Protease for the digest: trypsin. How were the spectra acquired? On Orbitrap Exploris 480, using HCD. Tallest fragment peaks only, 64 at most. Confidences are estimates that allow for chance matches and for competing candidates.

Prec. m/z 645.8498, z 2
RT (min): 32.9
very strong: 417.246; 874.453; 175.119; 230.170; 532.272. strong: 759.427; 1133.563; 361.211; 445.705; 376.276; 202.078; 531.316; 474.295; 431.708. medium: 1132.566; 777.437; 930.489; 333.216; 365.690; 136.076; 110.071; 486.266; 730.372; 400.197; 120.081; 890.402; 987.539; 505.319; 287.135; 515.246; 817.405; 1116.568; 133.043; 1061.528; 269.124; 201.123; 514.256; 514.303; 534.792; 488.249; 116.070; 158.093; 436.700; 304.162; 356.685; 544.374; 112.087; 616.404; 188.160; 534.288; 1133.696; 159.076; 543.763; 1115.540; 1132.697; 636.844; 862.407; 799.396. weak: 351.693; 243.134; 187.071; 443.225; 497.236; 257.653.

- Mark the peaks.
  immonium R-NH3 at 112.087, y(1)-NH3 at 158.093, y(1) at 175.119, intact tag at 230.170, internal IE at 243.134, y(2)-NH3 at 287.135, y(2) at 304.162, a(1) at 333.216, b(1) at 361.211, y(7)-H2O^2+ at 400.197, y(3) at 417.246, b(2) at 474.295, y(4)-NH3 at 515.246, b(3) at 531.316, y(4) at 532.272, parent-H2O^2+ at 636.844, b(5) at 759.427, y(7)-H2O at 799.396, y(7) at 817.405, b(6) at 874.453, y(8) at 930.489, b(7) at 987.539

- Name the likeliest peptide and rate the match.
  (+229.16)-MLGLDN(+0.98)IER
Posterior probability: 99%
Other contenders: none

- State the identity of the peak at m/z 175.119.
  The peak at m/z 175.119 comes from y(1), that is, the last residue (R), charge 1+.